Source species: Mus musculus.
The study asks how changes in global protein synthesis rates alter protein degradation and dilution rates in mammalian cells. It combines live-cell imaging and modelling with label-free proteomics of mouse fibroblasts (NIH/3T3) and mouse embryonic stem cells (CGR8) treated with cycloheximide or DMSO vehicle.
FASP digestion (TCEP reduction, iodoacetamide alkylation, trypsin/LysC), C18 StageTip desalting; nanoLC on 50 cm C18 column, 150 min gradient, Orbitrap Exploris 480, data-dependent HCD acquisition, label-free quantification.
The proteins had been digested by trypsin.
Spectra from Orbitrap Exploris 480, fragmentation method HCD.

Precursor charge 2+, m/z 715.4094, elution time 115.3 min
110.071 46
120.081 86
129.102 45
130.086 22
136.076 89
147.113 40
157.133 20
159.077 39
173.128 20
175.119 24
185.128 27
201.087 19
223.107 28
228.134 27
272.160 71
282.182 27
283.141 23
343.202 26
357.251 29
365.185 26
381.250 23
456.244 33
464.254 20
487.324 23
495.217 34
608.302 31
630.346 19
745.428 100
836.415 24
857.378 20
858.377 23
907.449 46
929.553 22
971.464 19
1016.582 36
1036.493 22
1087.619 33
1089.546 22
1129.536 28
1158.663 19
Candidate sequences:
- SALAASALPALVMSK (0.99)
Calculated monoisotopic mass: 1428.8010 Da
Source protein: Large ribosomal subunit protein uL4 (Rpl4, Q9D8E6)
Location: 126-140
Measured neutral mass: 1428.804 Da
Residues whose order the peaks leave open: S1-A2, A7-L8, P9-L11, M13-S14
Matched peaks:
y7+: 745.428
b3+: 272.160
y1-H2O+: 129.102
y1+: 147.113
b2+: 159.077
y10+: 1016.582
y11+: 1087.619
internal-ALP: 282.182
b4+: 343.202
y3+: 365.185
internal-PALV: 381.250
y1-NH3+: 130.086
y9+: 929.553
y4+: 464.254
y12+: 1158.663